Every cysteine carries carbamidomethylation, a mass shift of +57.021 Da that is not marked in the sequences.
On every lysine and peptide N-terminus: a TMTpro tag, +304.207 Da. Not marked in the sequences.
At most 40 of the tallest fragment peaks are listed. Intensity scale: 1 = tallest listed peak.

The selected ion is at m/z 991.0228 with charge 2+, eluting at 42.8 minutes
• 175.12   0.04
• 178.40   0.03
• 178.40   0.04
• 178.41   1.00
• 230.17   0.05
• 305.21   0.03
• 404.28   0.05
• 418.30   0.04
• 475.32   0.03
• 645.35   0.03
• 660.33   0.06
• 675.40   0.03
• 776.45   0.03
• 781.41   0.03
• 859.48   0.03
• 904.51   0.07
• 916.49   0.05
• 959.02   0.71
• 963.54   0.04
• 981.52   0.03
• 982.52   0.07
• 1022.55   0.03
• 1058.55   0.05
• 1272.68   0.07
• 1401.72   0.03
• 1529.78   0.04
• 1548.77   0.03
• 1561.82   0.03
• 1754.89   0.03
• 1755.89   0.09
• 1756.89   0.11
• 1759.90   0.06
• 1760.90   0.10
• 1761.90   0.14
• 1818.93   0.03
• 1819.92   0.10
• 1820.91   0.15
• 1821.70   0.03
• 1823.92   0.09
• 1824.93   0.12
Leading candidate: M[Oxidation]QETLVGLELENER (confidence 0.85)
Modified residues: oxidation on M1
Precursor error: +7.7 ppm
Share of listed intensity explained: 29%
Cleavages seen: 7 of 13
Organism: Homo sapiens
Measured neutral mass: 1980.031 Da
Stretches of unproven order: T4-L5, G7-E9, L10-E13
Marked peaks:
precursor-CH4SO²⁺: 959.02
y11: 1272.68
y5: 660.33
y9: 1058.55
y1: 175.12
y13: 1529.78
cleaved tag: 305.21
b5-CH4SO: 859.48
b6: 1022.55
y12: 1401.72
b3-CH4SO: 645.35

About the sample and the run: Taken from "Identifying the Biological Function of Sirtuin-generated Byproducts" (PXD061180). The sample under study is from Homo sapiens. Recorded for this sample: strain: HCT116; material: cell lysate; extract: soluble fraction after 48-58 °C heat gradient; multiplexed treatments: water control, O-acetyl-ADP-ribose, ADP-ribose, nicotinamide, NAD, AMP (1 mM each). Digestion protease: trypsin. The measurements used Orbitrap Fusion Lumos as the mass spectrometer and HCD for fragmentation.